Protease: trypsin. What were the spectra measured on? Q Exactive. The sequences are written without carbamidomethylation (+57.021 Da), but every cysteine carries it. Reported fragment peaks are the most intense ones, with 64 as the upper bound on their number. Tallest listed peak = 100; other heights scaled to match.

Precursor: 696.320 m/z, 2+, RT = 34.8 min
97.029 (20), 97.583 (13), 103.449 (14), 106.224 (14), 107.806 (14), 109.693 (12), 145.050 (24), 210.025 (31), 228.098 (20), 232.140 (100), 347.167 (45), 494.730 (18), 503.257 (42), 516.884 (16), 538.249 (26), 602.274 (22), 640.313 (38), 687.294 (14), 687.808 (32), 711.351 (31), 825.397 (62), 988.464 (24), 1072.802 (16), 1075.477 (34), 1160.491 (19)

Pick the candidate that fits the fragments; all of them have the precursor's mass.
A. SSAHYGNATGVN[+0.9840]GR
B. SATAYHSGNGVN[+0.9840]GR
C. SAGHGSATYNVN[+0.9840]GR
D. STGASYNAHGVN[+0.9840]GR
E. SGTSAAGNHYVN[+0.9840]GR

STGASYNAHGVN[+0.9840]GR, choice D.

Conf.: very strong
Matched peaks: {"228.098": "b3-H2O", "232.140": "y2", "347.167": "y3", "494.730": "y9++", "503.257": "y5", "538.249": "y10++", "602.274": "y12++", "640.313": "y6", "687.808": "precursor-NH3++", "711.351": "y7", "825.397": "y8", "988.464": "y9", "1075.477": "y10", "1160.491": "b12"}